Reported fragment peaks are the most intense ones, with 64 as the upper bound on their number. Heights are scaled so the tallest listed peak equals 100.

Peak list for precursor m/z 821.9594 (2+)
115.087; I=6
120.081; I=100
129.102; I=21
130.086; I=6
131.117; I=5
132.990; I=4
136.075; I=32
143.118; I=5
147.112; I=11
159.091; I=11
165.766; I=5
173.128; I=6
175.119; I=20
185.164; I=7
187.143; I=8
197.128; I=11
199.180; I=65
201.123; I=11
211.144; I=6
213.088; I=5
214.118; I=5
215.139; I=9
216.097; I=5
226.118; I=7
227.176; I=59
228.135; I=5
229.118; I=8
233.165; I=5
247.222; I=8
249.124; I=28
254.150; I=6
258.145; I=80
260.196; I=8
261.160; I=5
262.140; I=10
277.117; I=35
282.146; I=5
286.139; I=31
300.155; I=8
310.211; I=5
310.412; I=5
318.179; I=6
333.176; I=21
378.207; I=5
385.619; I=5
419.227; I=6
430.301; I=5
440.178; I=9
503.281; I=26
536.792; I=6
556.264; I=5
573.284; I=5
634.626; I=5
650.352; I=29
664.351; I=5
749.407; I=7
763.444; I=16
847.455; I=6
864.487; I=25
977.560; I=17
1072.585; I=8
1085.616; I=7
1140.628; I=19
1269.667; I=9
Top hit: LLFEYLTLFGIADK (almost certain, 99%)
Calculated mass: 1641.9018 Da | Precursor mass error: +1.5 ppm | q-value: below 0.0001 | Protein match: Histidine--tRNA ligase, mitochondrial (HARS2, P49590) | Protein positions: 305-318 | Species: Homo sapiens | Neutral mass: 1641.904 Da
Interpreted peaks:
120.081	imm(F)
129.102	y(1)-H2O
130.086	y(1)-NH3
136.075	imm(Y)
147.112	y(1)
187.143	internal LT-CO
197.128	internal LT-H2O
199.180	a(2)
215.139	internal LT
227.176	b(2)
233.165	internal LF-CO
249.124	internal FE-CO
261.160	internal LF
262.140	y(2)
277.117	internal FE
300.155	internal IAD
318.179	internal LFG
333.176	y(3)
419.227	internal TLFG
440.178	internal FEY
503.281	b(4)
650.352	y(6)
763.444	y(7)
847.455	y(8)-NH3
864.487	y(8)
977.560	y(9)
1140.628	b(9)
1269.667	y(11)

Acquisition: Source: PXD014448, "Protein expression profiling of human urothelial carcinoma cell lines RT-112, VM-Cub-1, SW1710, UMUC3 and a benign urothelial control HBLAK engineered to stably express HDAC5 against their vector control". Sample organism: Homo sapiens. Sample details: strain: UM-UC-3; material: cultured cells; genotype: empty vector control; health: urothelial carcinoma; medium: DMEM GlutaMAX with 10% fetal calf serum. The proteins had been digested by trypsin. Peptides were fragmented with HCD and the spectra were recorded on Q Exactive.